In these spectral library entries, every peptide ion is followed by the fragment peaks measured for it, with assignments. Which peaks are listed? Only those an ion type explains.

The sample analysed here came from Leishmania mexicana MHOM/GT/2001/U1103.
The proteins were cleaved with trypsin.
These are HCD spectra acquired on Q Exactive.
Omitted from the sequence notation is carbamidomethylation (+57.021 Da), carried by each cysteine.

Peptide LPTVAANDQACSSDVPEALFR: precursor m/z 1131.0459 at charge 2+
181.097 17.6 int(PT-18)
183.149 11.5 a2
199.108 20.4 int(PT)
211.144 16.8 b2
227.102 3.9 int(PE)
242.149 2.8 int(VAA)
254.148 3.0 int(TVA-18)
272.160 2.8 int(TVA)
280.166 25.8 int(PTV-18)
294.180 24.0 b3-18
298.140 9.3 int(PEA)
298.176 16.2 int(PTV)
305.159 3.5 y2-17
312.191 27.8 b3
322.186 23.7 y2
369.214 31.1 int(PTVA)
372.152 4.3 int(AAND)
383.266 10.8 a4
393.249 13.0 b4-18
411.261 9.6 b4
429.169 3.5 int(ANDQ)
435.271 12.6 y3
440.250 9.2 int(PTVAA)
454.301 7.9 a5
464.286 3.9 b5-18
482.299 12.2 b5
506.308 28.8 y4
535.327 3.4 b6-18
715.376 8.3 y6-17
732.403 100.0 y6
831.471 87.4 y7
946.491 4.7 y8
1033.523 9.6 y9
1120.561 20.9 y10
1280.591 27.5 y11
1351.633 25.9 y12
1462.674 18.8 y13-17
1479.683 28.5 y13
1594.727 18.6 y14
1708.773 25.8 y15
1762.771 4.5 y16-17
1779.797 30.1 y16
1850.840 27.9 y17
2050.927 3.0 y19
Estimated probability: 0.99

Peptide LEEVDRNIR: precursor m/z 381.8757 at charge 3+
215.139 45.1 a2
231.097 32.9 int(EE-28)
241.082 18.4 int(EE-18)
243.133 9.1 b2
259.091 19.0 int(EE)
279.677 67.5 y4(2+)
288.202 26.3 y2
328.676 3.5 y5-17(2+)
337.190 5.3 y5(2+)
384.235 4.9 y3-18
385.218 13.4 y3-17
386.725 31.6 y6(2+)
402.246 33.5 y3
442.240 20.9 y7-18(2+)
451.246 61.5 y7(2+)
485.245 3.3 int(VDRN)
500.244 3.8 int(EVDR)
506.761 30.2 y8-18(2+)
515.767 81.8 y8(2+)
541.320 30.6 y4-17
656.347 100.0 y5-17
755.414 45.5 y6-17
828.419 14.6 a7
856.423 8.4 b7
884.453 5.5 y7-17
Estimated probability: 0.99

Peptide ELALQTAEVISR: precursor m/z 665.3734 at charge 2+
183.113 6.7 int(IS-18)
185.129 12.7 int(LA)
201.087 6.0 int(AE)
201.123 9.9 int(IS)
212.103 5.7 int(QT-18)
215.139 84.3 a2
225.123 16.2 b2-18
230.114 6.7 int(QT)
242.150 11.8 int(LQ)
243.134 58.1 b2
245.124 11.4 y2-17
262.150 14.5 y2
296.161 23.1 b3-18
300.156 7.8 int(AEV)
302.134 13.2 int(TAE)
314.171 33.3 b3
329.182 2.5 y6-17(2+)
358.209 7.6 y3-17
375.236 14.7 y3
401.204 11.7 int(TAEV)
430.194 6.0 int(QTAE)
443.243 3.2 y8-18(2+)
474.304 33.1 y4
603.346 20.0 y5
674.383 41.6 y6
757.419 7.1 y7-18
775.430 100.0 y7
885.480 22.7 y8-18
886.466 37.2 y8-17
903.489 80.5 y8
1016.571 39.4 y9
1069.602 2.7 y10-18
1070.597 3.0 y10-18 iso1
1087.608 40.2 y10
Estimated probability: 0.99

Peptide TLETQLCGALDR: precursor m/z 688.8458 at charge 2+
187.144 100.0 a2
197.129 5.1 b2-18
212.103 6.5 int(TQ-18)
215.139 40.9 b2
230.114 12.7 int(TQ)
243.134 4.8 int(LE)
289.096 4.7 int(CGA)
290.145 4.3 y2
341.147 13.0 int(ETQ-18)
344.181 4.9 b3
359.157 4.7 int(ETQ)
403.231 5.0 y3
531.287 31.4 y5
674.293 4.1 y6-17
691.319 43.8 y6
804.402 40.5 y7
915.428 4.9 y8-17
932.461 17.9 y8
1033.504 34.7 y9
1144.551 6.2 y10-18
1145.533 6.0 y10-17
1162.557 34.9 y10
Estimated probability: 0.99